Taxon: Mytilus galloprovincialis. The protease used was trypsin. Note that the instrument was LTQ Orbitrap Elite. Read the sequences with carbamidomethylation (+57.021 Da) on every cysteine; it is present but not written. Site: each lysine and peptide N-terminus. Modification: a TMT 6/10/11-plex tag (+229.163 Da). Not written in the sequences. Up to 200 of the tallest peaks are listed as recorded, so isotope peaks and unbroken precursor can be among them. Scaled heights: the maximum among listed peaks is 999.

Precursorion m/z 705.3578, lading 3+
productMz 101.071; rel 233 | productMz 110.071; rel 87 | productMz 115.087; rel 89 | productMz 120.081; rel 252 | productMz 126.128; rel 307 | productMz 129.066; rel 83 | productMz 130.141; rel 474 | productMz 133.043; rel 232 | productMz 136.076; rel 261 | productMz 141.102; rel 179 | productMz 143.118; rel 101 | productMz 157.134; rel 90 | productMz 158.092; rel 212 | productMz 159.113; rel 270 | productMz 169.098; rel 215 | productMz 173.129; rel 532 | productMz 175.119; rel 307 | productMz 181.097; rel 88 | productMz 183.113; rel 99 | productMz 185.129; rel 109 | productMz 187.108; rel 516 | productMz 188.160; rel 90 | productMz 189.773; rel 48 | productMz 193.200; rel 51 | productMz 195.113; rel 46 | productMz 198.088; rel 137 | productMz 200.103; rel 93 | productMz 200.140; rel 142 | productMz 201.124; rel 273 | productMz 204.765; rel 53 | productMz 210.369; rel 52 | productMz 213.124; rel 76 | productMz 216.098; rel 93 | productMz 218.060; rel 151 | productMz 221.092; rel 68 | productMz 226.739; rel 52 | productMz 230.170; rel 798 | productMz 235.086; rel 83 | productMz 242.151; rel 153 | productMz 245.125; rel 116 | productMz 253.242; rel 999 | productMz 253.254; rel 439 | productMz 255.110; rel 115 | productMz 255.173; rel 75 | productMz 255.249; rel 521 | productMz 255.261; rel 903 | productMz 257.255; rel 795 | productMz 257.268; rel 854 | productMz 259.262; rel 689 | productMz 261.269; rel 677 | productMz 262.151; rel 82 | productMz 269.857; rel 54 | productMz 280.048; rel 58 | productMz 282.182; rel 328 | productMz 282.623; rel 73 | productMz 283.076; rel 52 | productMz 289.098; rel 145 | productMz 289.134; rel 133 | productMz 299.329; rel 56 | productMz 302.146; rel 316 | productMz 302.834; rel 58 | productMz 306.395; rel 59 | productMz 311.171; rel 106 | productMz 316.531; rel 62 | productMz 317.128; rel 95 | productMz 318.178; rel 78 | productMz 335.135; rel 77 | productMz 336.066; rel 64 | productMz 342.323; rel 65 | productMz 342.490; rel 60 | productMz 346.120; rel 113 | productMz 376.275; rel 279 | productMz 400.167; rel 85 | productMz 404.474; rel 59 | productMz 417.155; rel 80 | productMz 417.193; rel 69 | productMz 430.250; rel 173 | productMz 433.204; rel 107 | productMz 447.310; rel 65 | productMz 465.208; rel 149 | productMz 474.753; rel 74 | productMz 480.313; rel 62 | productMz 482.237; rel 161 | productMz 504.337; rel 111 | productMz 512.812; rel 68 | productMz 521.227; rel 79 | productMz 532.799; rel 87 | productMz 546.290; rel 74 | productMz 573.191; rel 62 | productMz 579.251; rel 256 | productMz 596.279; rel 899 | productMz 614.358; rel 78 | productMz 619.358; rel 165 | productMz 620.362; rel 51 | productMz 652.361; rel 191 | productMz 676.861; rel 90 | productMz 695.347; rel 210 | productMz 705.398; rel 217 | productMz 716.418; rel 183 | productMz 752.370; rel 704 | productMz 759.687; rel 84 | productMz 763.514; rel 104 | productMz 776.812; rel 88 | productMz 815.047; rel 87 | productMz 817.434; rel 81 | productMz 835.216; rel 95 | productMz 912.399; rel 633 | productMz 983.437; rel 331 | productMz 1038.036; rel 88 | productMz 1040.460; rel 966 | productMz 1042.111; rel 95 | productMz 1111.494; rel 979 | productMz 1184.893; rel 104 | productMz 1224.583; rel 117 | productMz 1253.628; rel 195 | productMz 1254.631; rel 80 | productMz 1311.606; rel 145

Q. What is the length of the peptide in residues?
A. Residue count: 20.

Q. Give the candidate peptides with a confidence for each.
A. GGFGRVSLAGACGVGGYGSR (good)

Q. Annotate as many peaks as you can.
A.
120.081 Imm-F
126.128 reporter ion
130.141 reporter ion
133.043 Imm-C(cam)
136.076 Imm-Y
158.092 y1-NH3
175.119 y1
200.103 AGA internal
230.170 tag ion
242.151 LAG internal
245.125 y2-NH3
262.151 y2
289.098 GAC internal
302.146 y3-NH3
317.128 CGV internal
335.135 GGYG internal
346.120 GACG internal
465.208 y4-NH3
482.237 y4
579.251 y6-NH3
596.279 y6
695.347 y7
752.370 y8
912.399 y9
983.437 y10
1040.460 y11
1111.494 y12
1224.583 y13
1311.606 y14

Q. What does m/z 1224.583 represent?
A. The ion observed at m/z 1224.583 is y13. It represents the last 13 residues (LAGACGVGGYGSR), charge 1+.